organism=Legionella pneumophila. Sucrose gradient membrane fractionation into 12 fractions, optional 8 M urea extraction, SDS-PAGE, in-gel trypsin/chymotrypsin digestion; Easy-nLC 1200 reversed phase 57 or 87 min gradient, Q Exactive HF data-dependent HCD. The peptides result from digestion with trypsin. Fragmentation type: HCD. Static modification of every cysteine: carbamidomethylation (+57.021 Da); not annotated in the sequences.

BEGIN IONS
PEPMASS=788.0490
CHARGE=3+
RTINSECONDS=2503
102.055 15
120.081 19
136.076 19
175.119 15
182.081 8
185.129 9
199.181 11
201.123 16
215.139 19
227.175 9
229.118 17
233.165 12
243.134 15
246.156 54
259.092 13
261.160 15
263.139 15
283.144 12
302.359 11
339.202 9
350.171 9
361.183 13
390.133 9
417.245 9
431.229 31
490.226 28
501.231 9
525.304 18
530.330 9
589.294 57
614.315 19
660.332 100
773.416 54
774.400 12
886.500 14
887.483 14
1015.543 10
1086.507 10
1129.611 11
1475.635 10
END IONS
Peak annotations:
  175.119 y1 +R
  246.156 y2 +A
  361.183 y3 +D
  490.226 y4 +E
  589.294 y5 +V
  660.332 y6 +A
  773.416 y7 +L
  886.500 y8 +L
  1015.543 y9 +E
  229.118 b2 +VE
  501.231 b5 +SGQ
  614.315 b6 +L
  1086.507 b10
  1475.635 b13 +MEE
  201.123 a2
  185.129 int LA
  199.181 int LL-CO
  215.139 int EL-CO
  227.175 int LL
  243.134 int EL
  259.092 int EE
  390.133 int EME
  102.055 E immonium
Top candidate: VESGQLSQQEMEELLAVEDAR at M+1 (prob. 0.65) or VESGQLSQQEM[+15.9949]NELIAVEDAR (prob. 0.25)
Neutral mass: 2361.125 Da (M+1 peak)